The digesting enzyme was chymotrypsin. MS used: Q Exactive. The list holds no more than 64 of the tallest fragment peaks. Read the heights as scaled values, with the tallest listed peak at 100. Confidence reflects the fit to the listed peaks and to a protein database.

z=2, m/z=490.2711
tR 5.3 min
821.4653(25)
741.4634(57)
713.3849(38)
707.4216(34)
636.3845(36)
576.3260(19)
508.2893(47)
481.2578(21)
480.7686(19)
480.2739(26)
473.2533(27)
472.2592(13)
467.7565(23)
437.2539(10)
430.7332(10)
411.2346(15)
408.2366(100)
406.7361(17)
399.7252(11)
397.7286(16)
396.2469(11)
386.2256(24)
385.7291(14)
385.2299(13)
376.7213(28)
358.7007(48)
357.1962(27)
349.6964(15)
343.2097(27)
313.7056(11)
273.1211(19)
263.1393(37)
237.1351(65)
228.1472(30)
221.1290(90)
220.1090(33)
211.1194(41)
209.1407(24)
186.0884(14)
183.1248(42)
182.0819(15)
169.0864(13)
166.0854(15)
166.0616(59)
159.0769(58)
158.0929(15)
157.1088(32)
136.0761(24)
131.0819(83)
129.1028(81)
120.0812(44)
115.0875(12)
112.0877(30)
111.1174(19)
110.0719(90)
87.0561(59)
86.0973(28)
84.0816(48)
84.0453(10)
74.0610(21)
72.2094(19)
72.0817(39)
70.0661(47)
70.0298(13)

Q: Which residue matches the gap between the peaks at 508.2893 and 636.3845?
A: Delta = 128.0952; match: lysine (K) (residue mass 128.0950).

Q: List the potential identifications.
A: SANAKSRVF
Probability: 99%
Competing matches: none

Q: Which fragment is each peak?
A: 166.0854 [y(1)], 508.2893 [y(4)], 636.3845 [y(5)], 707.4216 [y(6)], 821.4653 [y(7)], 411.2346 [y(7)++], 159.0769 [b(2)], 273.1211 [b(3)], 131.0819 [a(2)], 343.2097 [internal SRV], 72.0817 [imm(V)], 84.0816 [imm(K-NH3)], 87.0561 [imm(N)], 112.0877 [imm(R-NH3)], 120.0812 [imm(F)]